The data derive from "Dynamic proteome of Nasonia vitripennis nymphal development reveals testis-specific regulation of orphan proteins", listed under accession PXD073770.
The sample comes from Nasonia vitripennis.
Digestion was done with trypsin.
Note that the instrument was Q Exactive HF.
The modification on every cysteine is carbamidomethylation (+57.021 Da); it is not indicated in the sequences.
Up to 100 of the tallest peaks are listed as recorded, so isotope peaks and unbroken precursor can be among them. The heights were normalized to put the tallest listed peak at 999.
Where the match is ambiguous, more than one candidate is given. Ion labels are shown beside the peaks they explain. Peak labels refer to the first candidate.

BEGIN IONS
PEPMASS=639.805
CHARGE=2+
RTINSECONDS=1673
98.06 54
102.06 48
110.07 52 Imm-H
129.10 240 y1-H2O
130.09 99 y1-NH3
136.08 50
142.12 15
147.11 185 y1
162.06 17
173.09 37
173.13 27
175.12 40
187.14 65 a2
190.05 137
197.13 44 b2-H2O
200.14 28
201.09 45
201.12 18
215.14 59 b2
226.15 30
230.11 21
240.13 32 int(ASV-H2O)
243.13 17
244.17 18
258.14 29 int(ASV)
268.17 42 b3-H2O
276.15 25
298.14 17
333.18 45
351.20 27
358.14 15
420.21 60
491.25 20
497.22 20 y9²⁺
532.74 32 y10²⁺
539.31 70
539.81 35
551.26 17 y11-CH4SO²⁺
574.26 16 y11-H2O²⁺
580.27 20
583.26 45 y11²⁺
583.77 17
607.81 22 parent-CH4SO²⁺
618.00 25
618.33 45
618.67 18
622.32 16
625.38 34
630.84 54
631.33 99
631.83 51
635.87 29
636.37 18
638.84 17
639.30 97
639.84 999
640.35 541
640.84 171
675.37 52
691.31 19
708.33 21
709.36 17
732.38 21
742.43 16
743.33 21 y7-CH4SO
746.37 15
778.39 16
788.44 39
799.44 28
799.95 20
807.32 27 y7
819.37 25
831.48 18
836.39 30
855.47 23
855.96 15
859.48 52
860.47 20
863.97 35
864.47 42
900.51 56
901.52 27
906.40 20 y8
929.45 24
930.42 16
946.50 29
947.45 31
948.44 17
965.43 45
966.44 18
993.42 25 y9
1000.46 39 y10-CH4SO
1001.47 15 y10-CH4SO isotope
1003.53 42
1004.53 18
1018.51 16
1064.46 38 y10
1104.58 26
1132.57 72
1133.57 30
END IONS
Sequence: ITASVM[Oxidation]HMGGMK
Confidence: 35%
Runners-up: ITASVMHM[Oxidation]GGMK 35%; ITASVMHMGGM[Oxidation]K 5%; anything else 25%